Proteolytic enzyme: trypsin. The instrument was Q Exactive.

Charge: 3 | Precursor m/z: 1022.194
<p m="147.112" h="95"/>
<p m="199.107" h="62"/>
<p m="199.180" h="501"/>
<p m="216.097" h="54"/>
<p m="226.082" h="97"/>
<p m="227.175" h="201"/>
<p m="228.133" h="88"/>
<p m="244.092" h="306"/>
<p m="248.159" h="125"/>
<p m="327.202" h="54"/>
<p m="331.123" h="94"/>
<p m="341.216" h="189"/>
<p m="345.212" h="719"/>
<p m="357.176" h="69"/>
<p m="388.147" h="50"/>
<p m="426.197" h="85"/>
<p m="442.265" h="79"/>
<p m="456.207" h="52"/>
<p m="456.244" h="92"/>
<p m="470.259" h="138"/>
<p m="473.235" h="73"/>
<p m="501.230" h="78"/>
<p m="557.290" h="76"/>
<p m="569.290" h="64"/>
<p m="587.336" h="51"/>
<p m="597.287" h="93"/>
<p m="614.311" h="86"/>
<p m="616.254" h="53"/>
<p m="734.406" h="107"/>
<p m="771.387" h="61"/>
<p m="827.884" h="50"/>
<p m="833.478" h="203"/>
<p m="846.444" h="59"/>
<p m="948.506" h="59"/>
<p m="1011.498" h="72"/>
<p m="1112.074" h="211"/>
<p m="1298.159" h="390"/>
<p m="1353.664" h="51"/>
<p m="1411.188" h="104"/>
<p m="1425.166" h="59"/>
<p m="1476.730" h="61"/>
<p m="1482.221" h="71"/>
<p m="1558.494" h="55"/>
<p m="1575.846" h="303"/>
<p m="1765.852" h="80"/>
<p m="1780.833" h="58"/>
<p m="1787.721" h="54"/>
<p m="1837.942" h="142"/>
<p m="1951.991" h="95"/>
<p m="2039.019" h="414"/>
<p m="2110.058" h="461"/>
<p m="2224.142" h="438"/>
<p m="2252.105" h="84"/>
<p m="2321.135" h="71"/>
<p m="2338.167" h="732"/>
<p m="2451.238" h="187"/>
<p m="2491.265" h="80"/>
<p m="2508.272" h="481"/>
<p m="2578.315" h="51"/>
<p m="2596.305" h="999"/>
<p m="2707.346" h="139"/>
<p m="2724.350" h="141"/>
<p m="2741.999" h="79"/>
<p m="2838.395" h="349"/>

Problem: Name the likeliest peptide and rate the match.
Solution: LINESGIDLASNFDNRPFIDVFLEPTK (prob. 0.99)

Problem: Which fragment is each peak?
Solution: 147.112 (y1), 199.107 (int PT), 199.180 (a2), 216.097 (int NE-CO), 226.082 (int NE-H2O), 227.175 (b2), 228.133 (int IN), 244.092 (int NE), 248.159 (y2), 327.202 (y3-H2O), 331.123 (int NES), 341.216 (b3), 345.212 (y3), 357.176 (int INE), 388.147 (int NESG), 442.265 (a4), 456.244 (y4-H2O), 470.259 (b4), 473.235 (int PFID), 557.290 (b5), 587.336 (y5), 597.287 (b6-NH3), 614.311 (b6), 734.406 (y6), 833.478 (y7), 948.506 (y8), 1011.498 (y17-NH3++), 1112.074 (y19++), 1298.159 (y23++), 1353.664 (y24-H2O++), 1411.188 (y25-NH3++), 1575.846 (y13), 1837.942 (y15), 1951.991 (y16), 2039.019 (y17), 2110.058 (y18), 2321.135 (y20-NH3), 2338.167 (y20), 2451.238 (y21), 2491.265 (y22-NH3), 2508.272 (y22), 2707.346 (y24-NH3), 2724.350 (y24), 2838.395 (y25)

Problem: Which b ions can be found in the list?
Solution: b2, b3, b4, b5 and b6.